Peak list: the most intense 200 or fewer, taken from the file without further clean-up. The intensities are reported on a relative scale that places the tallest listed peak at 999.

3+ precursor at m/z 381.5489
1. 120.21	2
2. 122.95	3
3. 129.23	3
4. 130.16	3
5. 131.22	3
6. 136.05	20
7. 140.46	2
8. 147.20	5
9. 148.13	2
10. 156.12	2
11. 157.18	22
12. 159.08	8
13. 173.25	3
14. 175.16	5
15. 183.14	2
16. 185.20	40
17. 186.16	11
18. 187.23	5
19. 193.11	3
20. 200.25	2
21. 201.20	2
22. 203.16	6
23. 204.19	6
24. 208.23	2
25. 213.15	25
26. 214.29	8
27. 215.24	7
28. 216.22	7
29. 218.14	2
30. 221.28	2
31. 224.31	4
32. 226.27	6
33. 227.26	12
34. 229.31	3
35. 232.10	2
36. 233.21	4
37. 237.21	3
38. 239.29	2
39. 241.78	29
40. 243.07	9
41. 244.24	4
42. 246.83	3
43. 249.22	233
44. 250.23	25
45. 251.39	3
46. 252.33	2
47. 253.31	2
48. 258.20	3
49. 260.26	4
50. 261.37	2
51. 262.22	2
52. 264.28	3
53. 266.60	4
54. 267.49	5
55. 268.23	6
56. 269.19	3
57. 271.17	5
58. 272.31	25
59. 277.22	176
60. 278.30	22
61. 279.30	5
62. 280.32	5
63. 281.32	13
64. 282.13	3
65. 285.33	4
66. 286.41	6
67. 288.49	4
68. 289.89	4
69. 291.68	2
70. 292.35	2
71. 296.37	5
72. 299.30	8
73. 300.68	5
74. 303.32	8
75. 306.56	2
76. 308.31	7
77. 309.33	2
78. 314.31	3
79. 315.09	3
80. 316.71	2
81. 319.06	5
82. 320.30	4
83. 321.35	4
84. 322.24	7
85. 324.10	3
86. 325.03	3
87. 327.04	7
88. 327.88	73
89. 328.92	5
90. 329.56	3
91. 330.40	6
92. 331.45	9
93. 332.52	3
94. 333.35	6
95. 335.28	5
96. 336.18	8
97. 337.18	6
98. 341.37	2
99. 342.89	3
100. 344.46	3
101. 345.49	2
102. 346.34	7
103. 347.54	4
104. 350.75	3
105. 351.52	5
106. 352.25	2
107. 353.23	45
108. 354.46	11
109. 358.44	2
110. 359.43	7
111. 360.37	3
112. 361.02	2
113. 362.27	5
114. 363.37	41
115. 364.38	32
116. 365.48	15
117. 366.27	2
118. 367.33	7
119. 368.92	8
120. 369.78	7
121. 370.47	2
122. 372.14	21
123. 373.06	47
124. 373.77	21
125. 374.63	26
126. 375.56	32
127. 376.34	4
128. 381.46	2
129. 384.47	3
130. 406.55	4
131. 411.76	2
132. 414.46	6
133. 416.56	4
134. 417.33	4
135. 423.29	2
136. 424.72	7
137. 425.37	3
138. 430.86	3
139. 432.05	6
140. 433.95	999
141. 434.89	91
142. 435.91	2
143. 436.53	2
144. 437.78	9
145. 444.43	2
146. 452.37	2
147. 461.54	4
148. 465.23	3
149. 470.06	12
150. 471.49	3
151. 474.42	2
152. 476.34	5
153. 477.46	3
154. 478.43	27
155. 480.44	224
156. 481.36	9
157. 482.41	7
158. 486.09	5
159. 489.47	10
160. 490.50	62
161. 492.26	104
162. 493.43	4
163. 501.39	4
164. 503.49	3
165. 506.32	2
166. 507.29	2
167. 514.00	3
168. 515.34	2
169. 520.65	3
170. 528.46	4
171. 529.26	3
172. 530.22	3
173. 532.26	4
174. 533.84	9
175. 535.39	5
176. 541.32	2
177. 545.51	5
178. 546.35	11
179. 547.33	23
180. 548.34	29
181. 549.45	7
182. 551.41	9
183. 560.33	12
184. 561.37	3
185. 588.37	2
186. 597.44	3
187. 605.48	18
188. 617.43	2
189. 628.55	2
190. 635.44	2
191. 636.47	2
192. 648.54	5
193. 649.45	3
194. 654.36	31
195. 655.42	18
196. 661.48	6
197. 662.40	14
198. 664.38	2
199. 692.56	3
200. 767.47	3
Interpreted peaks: 241.78 y(4)++; 654.36 y(6); 327.88 y(6)++; 433.95 y(8)++; 490.50 y(9)++; 277.22 b(2); 157.18 y(1)-H2O; 249.22 a(2)
Match: YIVLGDGHIR
How sure: 99%
Mods: none
Theoretical neutral mass: 1141.6244 Da
Precursor mass error: +0.4 ppm
Explained intensity: 48%
Observed mass: 1141.625 Da
Residues whose order the peaks leave open: V3-L4, G5-D6, G7-R10

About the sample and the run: The study covers Bathymodiolus thermophilus and Bathymodiolus azoricus. Sample conditions: material: gill tissue. Digestion protease: trypsin. Fragments were measured at unit resolution, so match them within 0.5 m/z.